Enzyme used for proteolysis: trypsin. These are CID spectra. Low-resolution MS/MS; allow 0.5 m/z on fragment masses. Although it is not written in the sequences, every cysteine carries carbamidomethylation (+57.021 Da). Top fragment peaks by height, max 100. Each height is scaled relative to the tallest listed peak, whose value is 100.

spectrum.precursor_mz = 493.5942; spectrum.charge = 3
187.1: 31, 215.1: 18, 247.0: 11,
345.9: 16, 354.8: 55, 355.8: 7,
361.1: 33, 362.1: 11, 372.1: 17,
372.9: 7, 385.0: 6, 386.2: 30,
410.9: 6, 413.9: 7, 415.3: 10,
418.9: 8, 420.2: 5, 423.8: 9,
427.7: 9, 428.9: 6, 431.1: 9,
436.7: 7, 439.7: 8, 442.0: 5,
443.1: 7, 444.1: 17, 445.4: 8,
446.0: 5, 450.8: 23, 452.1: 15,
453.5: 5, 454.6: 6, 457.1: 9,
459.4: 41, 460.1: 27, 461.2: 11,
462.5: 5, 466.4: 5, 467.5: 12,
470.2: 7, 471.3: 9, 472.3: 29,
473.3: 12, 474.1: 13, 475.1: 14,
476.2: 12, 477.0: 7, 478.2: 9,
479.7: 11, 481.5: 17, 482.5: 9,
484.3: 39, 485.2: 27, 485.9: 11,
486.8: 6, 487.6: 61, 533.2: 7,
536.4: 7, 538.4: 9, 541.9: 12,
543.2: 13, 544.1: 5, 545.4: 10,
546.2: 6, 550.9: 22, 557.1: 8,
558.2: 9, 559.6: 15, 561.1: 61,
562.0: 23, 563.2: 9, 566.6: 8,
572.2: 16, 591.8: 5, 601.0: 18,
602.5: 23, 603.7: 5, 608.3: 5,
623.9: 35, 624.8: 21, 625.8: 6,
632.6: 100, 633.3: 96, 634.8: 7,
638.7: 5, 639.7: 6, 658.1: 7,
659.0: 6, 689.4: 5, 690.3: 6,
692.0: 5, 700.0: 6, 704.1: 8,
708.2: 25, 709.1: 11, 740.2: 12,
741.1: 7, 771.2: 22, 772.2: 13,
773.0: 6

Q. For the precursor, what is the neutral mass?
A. Neutral mass = 3 × (m/z − 1.00728) = 1477.761 Da.

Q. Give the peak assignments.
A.
* 361.1 = y2 +WR
* 474.1 = y3 +L
* 561.1 = y4 +S
* 708.2 = y5 +M[+15.9949]
* 354.8 = y5++
* 439.7 = y7++ +GL
* 632.6 = y10++ +KEE
* 689.4 = y11++ +I
* 215.1 = b2 +TI
* 658.1 = b6
* 771.2 = b7 +L
* 386.2 = b7++
* 459.4 = b8++ +M[+15.9949]
* 543.2 = y4-H2O
* 187.1 = a2
* 559.6 = b10++ or y9-H2O++
* 487.6 = precursor-H2O+++
* 362.1 = y2 isotope
* 544.1 = y4-H2O isotope
* 562.0 = y4 isotope
* 709.1 = y5 isotope
* 772.2 = b7 isotope

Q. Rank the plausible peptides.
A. TIKEEGLM[+15.9949]SLWR
Chance of being right: 99%

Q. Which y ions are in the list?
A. y2, y3, y4, y5, y7, y10 and y11.